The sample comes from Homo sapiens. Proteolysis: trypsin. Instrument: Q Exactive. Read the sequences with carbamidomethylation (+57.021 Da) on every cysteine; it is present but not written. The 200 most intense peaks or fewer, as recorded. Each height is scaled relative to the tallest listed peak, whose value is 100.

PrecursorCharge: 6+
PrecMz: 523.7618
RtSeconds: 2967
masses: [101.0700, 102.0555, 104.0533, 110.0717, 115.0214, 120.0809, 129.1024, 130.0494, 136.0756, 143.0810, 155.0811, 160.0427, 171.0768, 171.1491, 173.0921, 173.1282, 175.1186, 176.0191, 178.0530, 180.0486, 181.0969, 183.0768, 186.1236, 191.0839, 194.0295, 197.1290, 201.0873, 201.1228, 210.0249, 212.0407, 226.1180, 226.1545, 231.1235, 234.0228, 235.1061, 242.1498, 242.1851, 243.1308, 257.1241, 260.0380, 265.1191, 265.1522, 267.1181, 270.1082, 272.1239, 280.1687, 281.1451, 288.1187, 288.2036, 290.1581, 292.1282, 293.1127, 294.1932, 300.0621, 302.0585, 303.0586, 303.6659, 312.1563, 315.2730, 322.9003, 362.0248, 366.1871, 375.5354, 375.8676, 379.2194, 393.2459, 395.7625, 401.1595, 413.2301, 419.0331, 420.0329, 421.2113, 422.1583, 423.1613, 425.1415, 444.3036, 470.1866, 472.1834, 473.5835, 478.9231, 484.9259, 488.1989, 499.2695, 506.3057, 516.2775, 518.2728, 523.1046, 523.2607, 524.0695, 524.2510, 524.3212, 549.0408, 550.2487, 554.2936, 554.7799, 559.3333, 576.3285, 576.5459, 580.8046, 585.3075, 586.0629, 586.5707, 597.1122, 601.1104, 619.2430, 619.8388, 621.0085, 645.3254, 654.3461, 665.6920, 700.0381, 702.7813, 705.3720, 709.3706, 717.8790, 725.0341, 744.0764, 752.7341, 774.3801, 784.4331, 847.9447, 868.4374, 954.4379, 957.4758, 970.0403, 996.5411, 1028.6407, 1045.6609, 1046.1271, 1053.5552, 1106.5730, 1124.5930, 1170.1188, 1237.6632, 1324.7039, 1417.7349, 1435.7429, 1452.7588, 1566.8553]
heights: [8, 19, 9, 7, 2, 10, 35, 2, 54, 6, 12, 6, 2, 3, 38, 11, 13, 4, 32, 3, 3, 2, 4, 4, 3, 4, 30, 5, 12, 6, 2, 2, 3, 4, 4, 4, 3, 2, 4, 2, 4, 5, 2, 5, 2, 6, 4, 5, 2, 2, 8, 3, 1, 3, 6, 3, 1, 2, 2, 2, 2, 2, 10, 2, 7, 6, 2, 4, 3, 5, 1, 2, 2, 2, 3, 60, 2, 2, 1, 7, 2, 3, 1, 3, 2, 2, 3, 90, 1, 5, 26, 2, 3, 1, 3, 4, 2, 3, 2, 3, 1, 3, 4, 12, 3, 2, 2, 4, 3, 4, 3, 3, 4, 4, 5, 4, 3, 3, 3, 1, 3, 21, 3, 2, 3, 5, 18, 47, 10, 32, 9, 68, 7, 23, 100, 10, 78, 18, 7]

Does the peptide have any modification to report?
No, nothing to report.

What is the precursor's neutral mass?
3136.527 Da, obtained as 6 × (m/z − 1.00728).

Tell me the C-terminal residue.
Arginine, symbol R.

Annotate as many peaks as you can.
mz,ion
175.12,y1
444.30,y3
559.33,y4
280.17,y4^2
868.44,y7
996.54,y8
1053.56,y9
1124.59,y10
375.54,y10^3
1237.66,y11
413.23,y11^3
1324.70,y12
1452.76,y13
484.93,y13^3
847.94,y15^2
201.09,b2
272.12,b3
488.20,b5
619.24,b6
518.27,y9-H2O^2
1106.57,y10-H2O
654.35,y12-NH3^2
1435.74,y13-NH3
717.88,y13-H2O^2
1170.12,y20-NH3^2
183.08,b2-H2O
470.19,b5-H2O
173.09,a2
173.13,internal SL-CO
186.12,internal GK
201.12,internal SL
242.15,internal QI
242.19,internal IK
265.12,internal YE-CO
270.11,internal AES-H2O
288.12,internal AES
292.13,internal YQ
293.11,internal YE
421.21,internal KYE
422.16,internal YEE
425.14,internal HGDD
550.25,internal KYEE
101.07,imm. Q
102.06,imm. E
104.05,imm. M
110.07,imm. H
136.08,imm. Y
375.87,y10^3 M+1

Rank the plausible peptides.
AEAESMYQIKYEELQSLAGKHGDDLRR (99%)

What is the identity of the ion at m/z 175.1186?
Identity of m/z 175.1186: y1 - the last residue (R), charge 1+.